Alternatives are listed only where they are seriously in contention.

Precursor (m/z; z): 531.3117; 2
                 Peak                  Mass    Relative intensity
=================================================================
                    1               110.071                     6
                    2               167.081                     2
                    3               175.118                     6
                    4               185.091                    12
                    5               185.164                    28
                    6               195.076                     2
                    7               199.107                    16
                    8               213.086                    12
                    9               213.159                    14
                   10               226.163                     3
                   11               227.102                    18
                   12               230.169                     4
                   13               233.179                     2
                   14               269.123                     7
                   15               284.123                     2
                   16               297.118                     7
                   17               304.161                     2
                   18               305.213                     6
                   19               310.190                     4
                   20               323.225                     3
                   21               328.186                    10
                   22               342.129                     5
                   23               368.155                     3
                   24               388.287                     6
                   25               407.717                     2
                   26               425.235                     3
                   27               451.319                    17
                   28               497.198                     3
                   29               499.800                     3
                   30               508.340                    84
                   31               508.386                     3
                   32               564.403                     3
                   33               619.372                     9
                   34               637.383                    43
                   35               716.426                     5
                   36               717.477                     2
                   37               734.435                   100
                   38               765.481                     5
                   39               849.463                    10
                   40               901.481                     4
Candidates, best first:
1. VLDPEGK(+304.21): 98%
Modified residues: a TMTpro tag on K7
Formula: C41[13C]7H81N9[15N]2O15
Theoretical neutral mass: 1060.6089 Da
Bond coverage: 5 of 6
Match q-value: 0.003
Neutral mass: 1060.609 Da
Order not shown by the fragments: V1-L2
Matched peaks:
  734.44 y4
  508.34 y2
  637.38 y3
  185.16 a2
  227.10 internal PE
  451.32 y1
  199.11 internal PE-CO
  213.16 b2
  213.09 internal DP
  185.09 internal DP-CO
  328.19 b3
  849.46 y5
  619.37 y3-H2O
  305.21 cleaved tag
  342.13 internal DPE
  716.43 y4-H2O
  425.24 b4
  284.12 internal PEG

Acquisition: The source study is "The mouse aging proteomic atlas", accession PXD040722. The sample under study is from Mus musculus. Experimental condition: strain: C57BL/6J; genotype: wild type; mixed in run: ages 6, 15, 24 and 30 months. Proteins were proteolysed with trypsin. The data come from Orbitrap Fusion Lumos.